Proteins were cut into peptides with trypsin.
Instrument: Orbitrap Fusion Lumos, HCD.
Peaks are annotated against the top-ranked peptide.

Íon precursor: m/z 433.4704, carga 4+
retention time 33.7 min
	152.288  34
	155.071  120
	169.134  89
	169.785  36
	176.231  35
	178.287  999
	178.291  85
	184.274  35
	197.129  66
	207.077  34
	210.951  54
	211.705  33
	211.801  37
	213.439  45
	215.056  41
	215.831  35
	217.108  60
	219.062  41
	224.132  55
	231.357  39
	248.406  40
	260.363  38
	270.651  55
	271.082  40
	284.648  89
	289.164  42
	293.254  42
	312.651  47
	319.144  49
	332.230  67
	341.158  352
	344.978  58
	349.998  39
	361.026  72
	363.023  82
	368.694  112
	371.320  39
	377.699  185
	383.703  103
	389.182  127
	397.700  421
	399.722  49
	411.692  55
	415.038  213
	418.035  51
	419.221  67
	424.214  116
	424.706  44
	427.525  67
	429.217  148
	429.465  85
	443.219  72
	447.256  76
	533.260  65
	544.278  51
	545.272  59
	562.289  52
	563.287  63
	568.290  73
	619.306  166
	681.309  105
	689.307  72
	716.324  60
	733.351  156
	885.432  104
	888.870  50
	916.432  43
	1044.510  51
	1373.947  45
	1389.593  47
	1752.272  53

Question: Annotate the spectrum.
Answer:
332.230  y3
447.256  y4
224.132  y4++
562.289  y5
619.306  y6
733.351  y7
545.272  y15+++
197.129  b2
568.290  b5
284.648  b5++
377.699  b7++
885.432  b8
443.219  b8++
544.278  y5-H2O
716.324  y7-NH3
368.694  b7-H2O++
169.134  a2
429.217  parent-NH3++++
429.465  parent-NH3++++ 13C

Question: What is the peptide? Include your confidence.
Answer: PVYAHVSMINGDDGKK
Estimated confidence: 99%
Runners-up: nothing close

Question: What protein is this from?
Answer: Glutamate--tRNA ligase (gltX, Q8XBN2), residues 222 to 237.